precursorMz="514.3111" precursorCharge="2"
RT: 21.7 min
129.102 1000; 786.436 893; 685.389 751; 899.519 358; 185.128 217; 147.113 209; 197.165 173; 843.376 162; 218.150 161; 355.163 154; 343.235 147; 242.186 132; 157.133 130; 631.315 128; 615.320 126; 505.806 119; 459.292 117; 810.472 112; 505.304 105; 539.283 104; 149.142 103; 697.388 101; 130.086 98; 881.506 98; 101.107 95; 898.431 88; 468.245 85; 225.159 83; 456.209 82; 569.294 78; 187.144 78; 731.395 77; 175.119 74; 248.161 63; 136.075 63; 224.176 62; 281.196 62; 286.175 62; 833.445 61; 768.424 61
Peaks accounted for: 101.107 (a1), 129.102 (y1-H2O), 130.086 (y1-NH3), 147.113 (y1), 157.133 (internal LA-CO), 185.128 (internal LA), 218.150 (y2), 224.176 (b2-H2O), 225.159 (b2-NH3), 242.186 (b2), 343.235 (b3), 355.163 (internal PEQ), 456.209 (internal TPEQ), 459.292 (y4), 468.245 (internal PEQL), 505.304 (precursor-H2O 2+), 505.806 (precursor-H2O 2+ 13C), 539.283 (internal PEQLA), 685.389 (y6), 697.388 (b6), 768.424 (y7-H2O), 786.436 (y7), 810.472 (b7), 881.506 (b8), 899.519 (y8)
Hits: {"KLTPEQLAK": "99%"}
PTMs: none
Elemental formula: C46H82N12O14
Cleavages seen: 7 of 8
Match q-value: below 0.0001
Source protein: GumN family protein (Fjoh_0812, A5FLS8)
Protein positions: 103-111
Species: Flavobacterium johnsoniae
Observed mass: 1026.608 Da

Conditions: The specimen is from Flavobacterium johnsoniae UW101. The sample: strain: UW101; extract: SDS-PAGE gel bands, trypsin digest. Digestion enzyme: trypsin. Spectra from Orbitrap Fusion Lumos.